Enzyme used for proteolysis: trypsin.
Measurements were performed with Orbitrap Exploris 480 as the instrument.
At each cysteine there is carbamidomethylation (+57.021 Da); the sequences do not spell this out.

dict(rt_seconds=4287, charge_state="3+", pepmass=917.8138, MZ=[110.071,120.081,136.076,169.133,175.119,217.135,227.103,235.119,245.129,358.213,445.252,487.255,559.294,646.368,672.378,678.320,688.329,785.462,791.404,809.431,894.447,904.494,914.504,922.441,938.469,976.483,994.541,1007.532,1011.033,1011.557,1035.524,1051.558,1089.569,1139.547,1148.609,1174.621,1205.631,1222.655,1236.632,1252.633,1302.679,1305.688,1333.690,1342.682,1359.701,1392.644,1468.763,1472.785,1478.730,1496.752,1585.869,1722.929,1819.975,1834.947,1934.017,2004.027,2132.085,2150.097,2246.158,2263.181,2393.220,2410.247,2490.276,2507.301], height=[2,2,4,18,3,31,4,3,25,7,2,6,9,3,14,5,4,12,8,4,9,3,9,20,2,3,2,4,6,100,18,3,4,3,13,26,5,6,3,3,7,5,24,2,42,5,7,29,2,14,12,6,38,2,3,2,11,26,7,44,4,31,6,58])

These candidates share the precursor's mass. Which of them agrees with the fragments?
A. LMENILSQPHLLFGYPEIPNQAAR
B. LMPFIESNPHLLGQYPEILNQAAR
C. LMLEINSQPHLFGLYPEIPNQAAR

B

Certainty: near certain
Fragment assignments:
- 110.071: H immonium
- 120.081: F immonium
- 136.076: Y immonium
- 175.119: y1
- 217.135: a2
- 227.103: internal-PE
- 235.119: internal-PH
- 245.129: b2
- 358.213: internal-PFI
- 445.252: y4
- 487.255: internal-PFIE
- 559.294: y5
- 646.368: internal-PHLLGQ
- 672.378: y6
- 688.329: internal-PFIESN
- 785.462: y7
- 914.504: y8
- 1011.033: y18++
- 1011.557: y9
- 1174.621: y10
- 1205.631: y21++
- 1302.679: y11
- 1342.682: y12-NH3
- 1359.701: y12
- 1472.785: y13
- 1585.869: y14
- 1722.929: y15
- 1819.975: y16
- 1934.017: y17
- 2004.027: y18-NH3
- 2132.085: y19-H2O
- 2150.097: y19
- 2246.158: y20-NH3
- 2263.181: y20
- 2393.220: y21-NH3
- 2410.247: y21
- 2490.276: y22-NH3
- 2507.301: y22